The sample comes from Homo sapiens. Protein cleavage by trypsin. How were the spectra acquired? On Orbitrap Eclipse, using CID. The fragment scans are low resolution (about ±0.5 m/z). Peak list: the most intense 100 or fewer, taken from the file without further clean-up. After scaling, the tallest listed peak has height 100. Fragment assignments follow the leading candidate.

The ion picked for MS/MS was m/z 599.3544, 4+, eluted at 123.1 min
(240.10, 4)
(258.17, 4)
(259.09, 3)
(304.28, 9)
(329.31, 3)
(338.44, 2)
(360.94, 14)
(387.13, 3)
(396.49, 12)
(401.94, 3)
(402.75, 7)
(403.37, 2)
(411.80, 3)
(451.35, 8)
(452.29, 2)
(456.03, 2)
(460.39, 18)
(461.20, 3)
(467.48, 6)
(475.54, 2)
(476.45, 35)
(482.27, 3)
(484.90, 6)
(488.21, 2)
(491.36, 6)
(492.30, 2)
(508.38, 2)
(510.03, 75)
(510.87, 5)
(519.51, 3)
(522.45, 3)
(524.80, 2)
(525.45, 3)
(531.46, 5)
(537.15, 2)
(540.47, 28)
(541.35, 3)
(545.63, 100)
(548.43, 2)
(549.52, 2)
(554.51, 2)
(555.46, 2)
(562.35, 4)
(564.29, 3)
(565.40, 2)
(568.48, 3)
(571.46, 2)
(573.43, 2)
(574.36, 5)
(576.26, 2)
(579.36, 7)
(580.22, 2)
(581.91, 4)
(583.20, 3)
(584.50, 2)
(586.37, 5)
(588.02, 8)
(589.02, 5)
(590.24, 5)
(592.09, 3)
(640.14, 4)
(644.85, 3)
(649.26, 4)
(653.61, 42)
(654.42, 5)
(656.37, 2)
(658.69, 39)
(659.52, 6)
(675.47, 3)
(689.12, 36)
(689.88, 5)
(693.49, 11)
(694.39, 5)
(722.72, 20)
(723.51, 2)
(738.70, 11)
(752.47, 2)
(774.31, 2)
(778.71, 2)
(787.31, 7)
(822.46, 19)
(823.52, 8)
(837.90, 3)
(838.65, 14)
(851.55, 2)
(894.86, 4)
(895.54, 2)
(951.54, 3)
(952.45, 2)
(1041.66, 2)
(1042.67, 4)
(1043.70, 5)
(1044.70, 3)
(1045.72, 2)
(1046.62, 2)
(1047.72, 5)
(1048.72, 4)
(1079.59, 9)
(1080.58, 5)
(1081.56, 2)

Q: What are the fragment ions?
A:
y1 +K[TMTpro] 451.35
y2²⁺ +R 304.28
y3²⁺ +I 360.94
y4²⁺ +A 396.49
y5²⁺ +Q 460.39
y6²⁺ +V 510.03
y7²⁺ +A 545.63
y9²⁺ +LL 658.69
y10²⁺ +Q 722.72
b1 +[TMTpro]-W 491.36
b3 +TT 693.49
b4 +E 822.46
b5 +E 951.54
b5²⁺ 476.45
b6 +Q 1079.59
b6²⁺ 540.47
b8²⁺ +LL 653.61
b9²⁺ +A 689.12
b10²⁺ +V 738.70
b7-H2O²⁺ 588.02
y1+i 452.29
b1+i 492.30
b3+i 694.39
b4+i 823.52
b6+i 1080.58

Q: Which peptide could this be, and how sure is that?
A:
1. [TMTpro]-WTTEEQLLAVQAIRK[TMTpro] (secure)

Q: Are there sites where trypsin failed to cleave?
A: The enzyme failed to cut after R14, giving a count of 1.